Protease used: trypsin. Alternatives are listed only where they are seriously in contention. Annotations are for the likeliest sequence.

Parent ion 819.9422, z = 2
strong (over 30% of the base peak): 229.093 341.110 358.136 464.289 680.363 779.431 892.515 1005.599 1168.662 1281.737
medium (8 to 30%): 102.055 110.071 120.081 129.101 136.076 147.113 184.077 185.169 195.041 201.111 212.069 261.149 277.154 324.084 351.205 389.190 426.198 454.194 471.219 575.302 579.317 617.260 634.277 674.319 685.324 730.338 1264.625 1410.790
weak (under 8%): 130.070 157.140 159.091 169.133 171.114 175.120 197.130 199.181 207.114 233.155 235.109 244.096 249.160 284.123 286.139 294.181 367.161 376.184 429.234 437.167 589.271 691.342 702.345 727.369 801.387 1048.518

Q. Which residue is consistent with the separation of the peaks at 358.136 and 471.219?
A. The step is 113.083; leucine or isoleucine (L/I) has residue mass 113.084 and matches it.

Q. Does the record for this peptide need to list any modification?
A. No reportable modification.

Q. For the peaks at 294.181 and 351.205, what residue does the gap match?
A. Between the peaks lies a gap of 57.024, matching glycine (G), for which the residue mass is 57.021.

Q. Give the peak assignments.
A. 147.113 y1 +K, 294.181 y2 +F, 351.205 y3 +G, 464.289 y4 +L, 579.317 y5 +D, 680.363 y6 +T, 779.431 y7 +V, 892.515 y8 +L, 1005.599 y9 +I, 1168.662 y10 +Y, 1281.737 y11 +L, 1410.790 y12 +E, 229.093 b2 +NN, 358.136 b3 +E, 471.219 b4 +L, 129.101 y1-H2O, 277.154 y2-NH3, 212.069 b2-NH3, 341.110 b3-NH3, 454.194 b4-NH3, 617.260 b5-NH3, 730.338 b6-NH3, 171.114 int(LG), 286.139 int(DLG), 429.234 int(LVTD), 102.055 imm E, 120.081 imm F, 136.076 imm Y

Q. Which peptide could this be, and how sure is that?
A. NNELYILVTDLGFK (99%)

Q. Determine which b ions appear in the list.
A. b2, b3 and b4.